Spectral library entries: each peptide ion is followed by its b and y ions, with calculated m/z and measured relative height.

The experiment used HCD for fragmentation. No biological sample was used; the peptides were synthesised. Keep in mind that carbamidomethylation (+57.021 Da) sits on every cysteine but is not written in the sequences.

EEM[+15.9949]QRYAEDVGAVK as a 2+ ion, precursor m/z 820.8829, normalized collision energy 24
147.11 / 290 y(1), 246.18 / 360 y(2), 374.24 / 290 y(4),
473.31 / 989 y(5), 584.73 / 70 b(9)++, 588.34 / 80 y(6),
662.78 / 330 b(11)++, 691.84 / 100 y(12)++, 698.30 / 450 b(12)++,
747.83 / 180 b(13)++, 756.36 / 220 y(13)++, 1053.43 / 70 b(8),
1168.46 / 999 b(9), 1267.53 / 110 b(10), 1395.58 / 310 b(12),
1494.65 / 190 b(13)

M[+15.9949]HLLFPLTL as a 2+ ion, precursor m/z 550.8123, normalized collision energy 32
132.10 / 160 y(1), 233.15 / 539 y(2), 285.10 / 230 b(2),
329.67 / 20 b(5)++, 346.23 / 10 y(3), 378.20 / 150 b(6)++,
398.19 / 320 b(3), 443.29 / 70 y(4), 485.26 / 40 b(8)++,
511.27 / 400 b(4), 658.34 / 999 b(5), 755.39 / 50 b(6),
868.47 / 210 b(7), 969.52 / 20 b(8)

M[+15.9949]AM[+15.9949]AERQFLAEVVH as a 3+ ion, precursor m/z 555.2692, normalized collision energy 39
156.08 / 999 y(1), 219.08 / 70 b(2), 255.15 / 190 y(2),
354.21 / 30 y(3), 366.12 / 20 b(3), 425.68 / 30 b(7)++,
483.26 / 30 y(4), 499.22 / 10 b(8)++, 554.29 / 50 y(5),
555.76 / 10 b(9)++, 649.85 / 20 y(11)++, 850.35 / 20 b(7)

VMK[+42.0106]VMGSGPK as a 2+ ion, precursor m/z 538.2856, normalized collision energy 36
147.11 / 60 y(1), 231.12 / 110 b(2), 244.17 / 180 y(2),
301.19 / 180 y(3), 388.22 / 130 y(4), 401.22 / 340 b(3),
423.23 / 110 y(8)++, 445.24 / 400 y(5), 488.75 / 80 y(9)++,
576.28 / 869 y(6), 675.35 / 999 y(7), 845.45 / 809 y(8),
976.50 / 150 y(9)

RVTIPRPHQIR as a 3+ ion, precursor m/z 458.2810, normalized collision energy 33
175.12 / 999 y(1), 325.69 / 333 y(5)++, 357.22 / 166 b(3),
362.23 / 666 b(6)++, 416.26 / 166 y(3), 452.27 / 333 y(7)++,
470.31 / 500 b(4), 479.29 / 333 b(8)++, 543.32 / 666 b(9)++,
553.32 / 166 y(4), 559.33 / 500 y(9)++, 599.86 / 333 b(10)++,
608.87 / 833 y(10)++, 650.37 / 999 y(5)

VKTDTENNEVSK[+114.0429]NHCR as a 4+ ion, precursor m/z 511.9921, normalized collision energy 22
228.17 / 40 b(2), 337.67 / 50 b(6)++, 394.69 / 40 b(7)++,
419.86 / 30 y(9)+++, 444.25 / 20 b(4), 451.71 / 50 b(8)++,
457.88 / 50 y(10)+++, 458.21 / 220 y(6)++, 507.75 / 999 y(7)++,
516.24 / 100 b(9)++, 545.29 / 20 b(5), 572.27 / 170 y(8)++,
606.60 / 70 y(14)+++, 629.29 / 150 y(9)++, 649.30 / 40 y(15)+++,
674.34 / 60 b(6), 686.31 / 110 y(10)++, 788.38 / 40 b(7),
801.36 / 20 y(12)++, 902.42 / 30 b(8), 1031.46 / 20 b(9)

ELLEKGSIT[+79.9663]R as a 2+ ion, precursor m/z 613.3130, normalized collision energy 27
175.12 / 290 y(1), 243.13 / 999 b(2), 356.22 / 330 b(3),
485.26 / 320 b(4), 492.25 / 160 y(8)++, 548.79 / 140 y(9)++,
670.38 / 50 b(6), 741.37 / 270 y(6), 757.41 / 60 b(7),
870.41 / 130 y(7), 983.49 / 240 y(8)